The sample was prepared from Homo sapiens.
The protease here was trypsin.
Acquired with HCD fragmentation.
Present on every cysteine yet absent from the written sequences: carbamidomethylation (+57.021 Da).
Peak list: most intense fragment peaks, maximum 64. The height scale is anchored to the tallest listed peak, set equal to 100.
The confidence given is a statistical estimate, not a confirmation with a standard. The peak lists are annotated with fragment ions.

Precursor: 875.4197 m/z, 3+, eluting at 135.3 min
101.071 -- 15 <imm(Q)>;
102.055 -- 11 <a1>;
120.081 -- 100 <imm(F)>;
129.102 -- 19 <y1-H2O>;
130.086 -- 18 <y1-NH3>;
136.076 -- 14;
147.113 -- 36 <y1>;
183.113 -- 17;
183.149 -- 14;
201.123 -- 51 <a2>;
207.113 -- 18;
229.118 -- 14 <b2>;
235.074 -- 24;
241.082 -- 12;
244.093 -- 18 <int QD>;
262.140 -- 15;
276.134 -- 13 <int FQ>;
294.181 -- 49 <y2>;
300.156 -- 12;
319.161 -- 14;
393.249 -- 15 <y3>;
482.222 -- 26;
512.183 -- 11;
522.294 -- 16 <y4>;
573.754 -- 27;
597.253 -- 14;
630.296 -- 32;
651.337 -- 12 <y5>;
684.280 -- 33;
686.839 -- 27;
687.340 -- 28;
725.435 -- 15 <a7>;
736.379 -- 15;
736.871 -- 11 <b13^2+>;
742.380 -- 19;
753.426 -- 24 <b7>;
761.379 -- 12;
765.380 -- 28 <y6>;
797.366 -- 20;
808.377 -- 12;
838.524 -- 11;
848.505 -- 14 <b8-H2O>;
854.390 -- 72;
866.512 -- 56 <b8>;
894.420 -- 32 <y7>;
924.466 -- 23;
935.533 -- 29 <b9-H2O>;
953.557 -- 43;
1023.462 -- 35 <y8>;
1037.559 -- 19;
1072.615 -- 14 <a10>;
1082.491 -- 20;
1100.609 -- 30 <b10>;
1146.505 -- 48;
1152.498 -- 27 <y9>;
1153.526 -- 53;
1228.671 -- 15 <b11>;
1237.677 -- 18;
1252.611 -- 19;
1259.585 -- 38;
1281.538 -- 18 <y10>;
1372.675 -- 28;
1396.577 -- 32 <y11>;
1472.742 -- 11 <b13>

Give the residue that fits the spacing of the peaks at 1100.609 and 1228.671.
Between the peaks lies a gap of 128.062, matching glutamine (Q), for which the residue mass is 128.059.

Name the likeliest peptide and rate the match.
1. EVPRASLLSFQDEEEENEEVFK (confidence 99%)

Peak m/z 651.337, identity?
Ion y5 is the peak at m/z 651.337: the last 5 residues (EEVFK), charge 1+.

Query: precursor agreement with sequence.
Calculated m/z: 875.4169; error: +3.2 ppm.

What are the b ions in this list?
b2, b7, b8, b10, b11 and b13.